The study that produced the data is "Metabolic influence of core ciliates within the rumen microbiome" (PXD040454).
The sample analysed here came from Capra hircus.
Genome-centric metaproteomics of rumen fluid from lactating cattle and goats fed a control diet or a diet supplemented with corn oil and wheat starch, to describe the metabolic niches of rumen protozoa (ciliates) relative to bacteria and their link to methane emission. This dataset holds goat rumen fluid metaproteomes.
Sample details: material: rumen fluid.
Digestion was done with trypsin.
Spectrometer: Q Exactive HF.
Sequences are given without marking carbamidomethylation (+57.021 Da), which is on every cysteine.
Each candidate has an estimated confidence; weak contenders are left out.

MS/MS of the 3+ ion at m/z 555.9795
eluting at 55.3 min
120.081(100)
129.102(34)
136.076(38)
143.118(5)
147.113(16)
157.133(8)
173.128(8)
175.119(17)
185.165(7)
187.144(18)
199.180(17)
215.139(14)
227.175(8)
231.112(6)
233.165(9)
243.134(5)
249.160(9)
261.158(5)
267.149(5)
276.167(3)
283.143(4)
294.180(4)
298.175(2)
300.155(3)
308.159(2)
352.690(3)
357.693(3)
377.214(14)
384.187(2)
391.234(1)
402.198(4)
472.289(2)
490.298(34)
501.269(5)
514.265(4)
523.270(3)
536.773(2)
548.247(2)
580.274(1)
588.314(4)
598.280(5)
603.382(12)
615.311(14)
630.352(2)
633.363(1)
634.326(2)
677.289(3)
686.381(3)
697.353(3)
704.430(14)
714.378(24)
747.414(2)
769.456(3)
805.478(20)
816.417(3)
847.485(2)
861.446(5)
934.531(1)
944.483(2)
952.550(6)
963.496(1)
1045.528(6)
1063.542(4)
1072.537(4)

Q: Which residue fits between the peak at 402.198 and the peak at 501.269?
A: Observed 99.071, residue mass 99.068, matched to valine (V).

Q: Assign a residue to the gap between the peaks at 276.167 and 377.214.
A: Gap 101.047: threonine (T), residue mass 101.048.

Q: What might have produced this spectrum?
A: KGTDVNVFTTILTTR
Assignment confidence: 99%
Alternatives: -

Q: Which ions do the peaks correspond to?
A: 120.081 imm. F, 490.298 y4, 714.378 b7, 805.478 y7, 187.144 int TI-CO, 199.180 int IL-CO, 175.119 y1, 704.430 y6, 377.214 y3, 615.311 b6, 215.139 int TI, 603.382 y5, 227.175 int IL, 952.550 y8, 1045.528 b10-H2O, 501.269 b5, 861.446 b8, 598.280 b6-NH3, 1063.542 b10, 402.198 b4, 276.167 y2, 523.270 b10-H2O^2, 357.693 b7^2, 697.353 b7-NH3, 686.381 a7, 308.159 b6^2, 944.483 b9-H2O, 472.289 y4-H2O, 384.187 b4-H2O, 934.531 y8-H2O

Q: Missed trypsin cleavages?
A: missed=1; after K1.